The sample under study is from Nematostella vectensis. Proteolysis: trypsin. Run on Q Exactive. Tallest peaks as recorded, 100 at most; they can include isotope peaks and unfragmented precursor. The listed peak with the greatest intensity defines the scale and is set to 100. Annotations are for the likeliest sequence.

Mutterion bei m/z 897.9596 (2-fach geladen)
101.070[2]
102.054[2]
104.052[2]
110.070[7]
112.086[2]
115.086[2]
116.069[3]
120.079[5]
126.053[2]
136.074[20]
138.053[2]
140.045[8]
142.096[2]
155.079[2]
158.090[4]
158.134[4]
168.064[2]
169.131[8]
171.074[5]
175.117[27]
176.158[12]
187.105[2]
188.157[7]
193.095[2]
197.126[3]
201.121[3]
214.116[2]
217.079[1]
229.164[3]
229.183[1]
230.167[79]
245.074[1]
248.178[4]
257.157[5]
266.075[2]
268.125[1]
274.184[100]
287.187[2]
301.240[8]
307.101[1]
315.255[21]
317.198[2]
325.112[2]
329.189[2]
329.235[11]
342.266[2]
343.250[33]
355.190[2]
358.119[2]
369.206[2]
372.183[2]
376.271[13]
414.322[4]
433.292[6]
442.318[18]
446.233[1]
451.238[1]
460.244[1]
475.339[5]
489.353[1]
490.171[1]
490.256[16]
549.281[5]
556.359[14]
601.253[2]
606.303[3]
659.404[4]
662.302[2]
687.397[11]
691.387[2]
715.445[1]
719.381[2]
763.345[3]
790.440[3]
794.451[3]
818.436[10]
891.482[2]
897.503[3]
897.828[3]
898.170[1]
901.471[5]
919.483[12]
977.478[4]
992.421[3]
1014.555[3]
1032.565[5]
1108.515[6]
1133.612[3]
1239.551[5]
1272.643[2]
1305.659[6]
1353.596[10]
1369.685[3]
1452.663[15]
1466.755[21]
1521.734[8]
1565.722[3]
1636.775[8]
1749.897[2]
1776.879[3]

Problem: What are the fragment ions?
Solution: 175.117 -> y1; 274.184 -> y2; 490.256 -> y4; 662.302 -> y6; 763.345 -> y7; 977.478 -> y9; 1108.515 -> y10; 1239.551 -> y11; 1353.596 -> y12; 1452.663 -> y13; 343.250 -> b1; 442.318 -> b2; 556.359 -> b3; 687.397 -> b4; 818.436 -> b5; 919.483 -> b6; 1032.565 -> b7; 1133.612 -> b8; 1305.659 -> b10; 1521.734 -> b12; 158.090 -> y1-NH3; 257.157 -> y2-NH3; 372.183 -> y3-NH3; 901.471 -> b6-H2O; 1014.555 -> b7-H2O; 315.255 -> a1; 414.322 -> a2; 659.404 -> a4; 790.440 -> a5; 214.116 -> VN internal; 217.079 -> DT internal; 104.052 -> immonium M; 112.086 -> immonium R-NH3; 230.167 -> tag ion

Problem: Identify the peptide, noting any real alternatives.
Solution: (tmt)-IVNMMTITGDTDVR
How sure: 0.99

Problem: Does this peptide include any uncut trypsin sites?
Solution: None present.

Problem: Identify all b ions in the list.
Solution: b1, b2, b3, b4, b5, b6, b7, b8, b10 and b12.

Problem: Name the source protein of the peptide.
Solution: Bifunctional lysine-specific demethylase and histidyl-hydroxylase (NEMVEDRAFT_v1g187706, A7SAW1), residues 118 to 131.